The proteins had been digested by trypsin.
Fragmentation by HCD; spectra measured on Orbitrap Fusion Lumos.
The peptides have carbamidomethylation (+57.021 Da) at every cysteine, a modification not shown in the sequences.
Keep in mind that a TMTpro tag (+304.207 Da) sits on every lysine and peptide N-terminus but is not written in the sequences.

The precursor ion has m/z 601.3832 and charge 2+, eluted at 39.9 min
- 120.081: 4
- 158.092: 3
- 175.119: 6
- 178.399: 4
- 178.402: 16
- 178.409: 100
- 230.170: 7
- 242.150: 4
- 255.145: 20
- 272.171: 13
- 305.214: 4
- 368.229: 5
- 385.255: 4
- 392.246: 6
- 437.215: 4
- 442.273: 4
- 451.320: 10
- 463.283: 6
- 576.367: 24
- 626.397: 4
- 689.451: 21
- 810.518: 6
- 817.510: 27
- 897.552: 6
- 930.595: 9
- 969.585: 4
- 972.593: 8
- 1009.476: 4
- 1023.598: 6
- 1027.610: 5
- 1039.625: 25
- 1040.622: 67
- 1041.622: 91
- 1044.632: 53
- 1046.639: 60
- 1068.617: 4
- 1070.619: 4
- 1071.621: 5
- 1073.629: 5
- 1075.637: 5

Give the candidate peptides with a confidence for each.
SALLQLPR
Reliability: 99%

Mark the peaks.
817.510	b5
576.367	b3
689.451	b4
255.145	y2-NH3
272.171	y2
930.595	b6
810.518	y7
175.119	y1
392.246	b1
463.283	b2
368.229	y3-NH3
626.397	y5
385.255	y3
305.214	cleaved tag
158.092	y1-NH3

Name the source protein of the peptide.
Nucleolar protein 9 (NOP9, Q86U38), residues 148 to 155.